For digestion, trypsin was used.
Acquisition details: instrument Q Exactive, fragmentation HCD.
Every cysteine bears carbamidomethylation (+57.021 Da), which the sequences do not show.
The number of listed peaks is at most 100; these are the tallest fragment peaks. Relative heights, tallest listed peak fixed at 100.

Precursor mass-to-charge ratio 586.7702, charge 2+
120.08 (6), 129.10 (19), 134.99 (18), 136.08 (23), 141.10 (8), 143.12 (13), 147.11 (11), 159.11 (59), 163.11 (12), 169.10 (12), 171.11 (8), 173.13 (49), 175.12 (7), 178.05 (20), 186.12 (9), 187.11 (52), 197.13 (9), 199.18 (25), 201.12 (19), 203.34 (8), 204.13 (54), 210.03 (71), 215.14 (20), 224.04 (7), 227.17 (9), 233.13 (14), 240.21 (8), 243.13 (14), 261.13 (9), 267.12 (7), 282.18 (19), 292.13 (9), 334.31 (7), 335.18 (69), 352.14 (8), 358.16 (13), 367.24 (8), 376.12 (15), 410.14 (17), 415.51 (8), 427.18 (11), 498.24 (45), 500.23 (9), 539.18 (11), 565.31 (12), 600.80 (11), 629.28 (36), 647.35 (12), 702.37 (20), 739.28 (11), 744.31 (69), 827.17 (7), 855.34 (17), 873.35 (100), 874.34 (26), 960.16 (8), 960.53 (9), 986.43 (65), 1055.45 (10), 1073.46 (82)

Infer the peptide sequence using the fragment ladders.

The 2+ precursor ion, m/z 586.7702, has neutral mass 1171.526 Da.

y fragments, read from the C-terminus, starting with one water and one proton (19.018):
y1 147.11: +128.09 = K
y2 204.13: +57.02 = G
y3 335.18: +131.05 = M
y4 498.24: +163.06 = Y
y5 629.28: +131.04 = M
y6 744.31: +115.03 = D
y7 873.35: +129.04 = E
y8 986.43: +113.08 = L/I
y9 1073.46: +87.03 = S
How far from the last y ion to MH+? 99.07 = V

With a calculated mass of 1171.525 Da, VSLEDMYMGK is the matched peptide. These steps cannot tell L from I.

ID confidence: confident
Peak labels:
873.35	y7
1073.46	y9
335.18	y3
744.31	y6
986.43	y8
159.11	a2
204.13	y2
187.11	b2
173.13	SL-CO internal
498.24	y4
629.28	y5
136.08	imm(Y)
215.14	LE-CO internal
129.10	y1-H2O
282.18	b3-H2O
201.12	SL internal
855.34	y7-H2O
410.14	DMY internal
376.12	EDM internal
243.13	LE internal
358.16	LED internal
169.10	b2-H2O
147.11	y1
539.18	EDMY internal
1055.45	y9-H2O
186.12	y2-H2O